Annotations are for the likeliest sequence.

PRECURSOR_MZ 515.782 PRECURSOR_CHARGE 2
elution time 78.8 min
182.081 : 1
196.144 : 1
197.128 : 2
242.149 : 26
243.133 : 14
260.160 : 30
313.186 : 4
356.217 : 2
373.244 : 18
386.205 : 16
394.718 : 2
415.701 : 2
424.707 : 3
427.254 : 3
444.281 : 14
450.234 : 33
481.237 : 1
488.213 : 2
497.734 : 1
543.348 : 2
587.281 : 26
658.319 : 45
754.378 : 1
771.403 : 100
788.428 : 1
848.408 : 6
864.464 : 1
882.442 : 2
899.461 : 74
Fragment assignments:
260.160 y2
373.244 y3
444.281 y4
543.348 y5
488.213 b4
587.281 b5
658.319 b6
771.403 b7
899.461 b8
242.149 y2-H2O
243.133 y2-NH3
356.217 y3-NH3
427.254 y4-NH3
754.378 b7-NH3
882.442 b8-NH3
313.186 internal AIQ
Leading candidate: FPDQVAIQL - 95%
PTMs: none
Calculated mass: 1029.5495 Da
Share of listed intensity explained: 84%
Bond coverage: 5 of 8
Taxon: Homo sapiens
Measured neutral mass: 1029.549 Da

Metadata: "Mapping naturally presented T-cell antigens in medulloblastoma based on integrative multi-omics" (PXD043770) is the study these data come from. The sample comes from Homo sapiens. Conditions of this sample: material: brain tumor tissue; clinical group: medulloblastoma; extract: HLA class I immunoprecipitation (W6/32). These are peptides measured without any protease digest. Data were collected with CID fragmentation on Orbitrap Fusion Lumos.